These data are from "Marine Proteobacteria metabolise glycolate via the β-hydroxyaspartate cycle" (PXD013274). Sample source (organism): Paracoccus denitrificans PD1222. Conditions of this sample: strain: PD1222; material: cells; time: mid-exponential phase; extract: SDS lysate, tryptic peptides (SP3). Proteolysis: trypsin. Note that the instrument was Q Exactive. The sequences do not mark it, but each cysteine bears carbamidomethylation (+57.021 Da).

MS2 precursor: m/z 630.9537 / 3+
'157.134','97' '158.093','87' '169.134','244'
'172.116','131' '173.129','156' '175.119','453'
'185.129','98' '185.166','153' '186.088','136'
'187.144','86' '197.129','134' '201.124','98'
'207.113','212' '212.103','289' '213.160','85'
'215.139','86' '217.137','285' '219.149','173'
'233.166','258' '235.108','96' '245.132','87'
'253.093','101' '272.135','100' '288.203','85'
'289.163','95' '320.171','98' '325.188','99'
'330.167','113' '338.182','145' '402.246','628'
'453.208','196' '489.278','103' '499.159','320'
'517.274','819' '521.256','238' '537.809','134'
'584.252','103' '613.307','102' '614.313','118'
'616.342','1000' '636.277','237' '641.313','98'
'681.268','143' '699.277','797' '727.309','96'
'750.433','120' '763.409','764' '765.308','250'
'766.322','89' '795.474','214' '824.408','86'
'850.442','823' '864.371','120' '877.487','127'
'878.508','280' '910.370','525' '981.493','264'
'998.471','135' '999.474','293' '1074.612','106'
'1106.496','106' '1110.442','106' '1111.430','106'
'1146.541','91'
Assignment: SIHDMDPNMSFVDLNR (99%)
Mods: none; Monoisotopic mass: 1889.8400 Da; Precursor error: -0.4 ppm; Explained intensity: 59%; Bonds covered: 13 of 15; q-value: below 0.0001; From protein: Aspartyl/glutamyl-tRNA(Asn/Gln) amidotransferase subunit B (gatB, A1B3C9); Protein positions: 150-165; Taxon: Paracoccus denitrificans; Measured neutral mass: 1889.839 Da
Peak assignments:
| m/z | ion |
|---|---|
| 158.093 | y(1)-NH3 |
| 173.129 | a(2) |
| 175.119 | y(1) |
| 201.124 | b(2) |
| 207.113 | int SF-CO |
| 212.103 | int PN |
| 235.108 | int SF |
| 253.093 | int HD |
| 272.135 | y(2)-NH3 |
| 289.163 | y(2) |
| 320.171 | b(3)-H2O |
| 338.182 | b(3) |
| 402.246 | y(3) |
| 453.208 | b(4) |
| 499.159 | int HDMD |
| 517.274 | y(4) |
| 584.252 | b(5) |
| 616.342 | y(5) |
| 681.268 | b(6)-H2O |
| 699.277 | b(6) |
| 763.409 | y(6) |
| 850.442 | y(7) |
| 910.370 | b(8) |
| 1110.442 | b(10)-H2O |
| 1111.430 | b(10)-NH3 |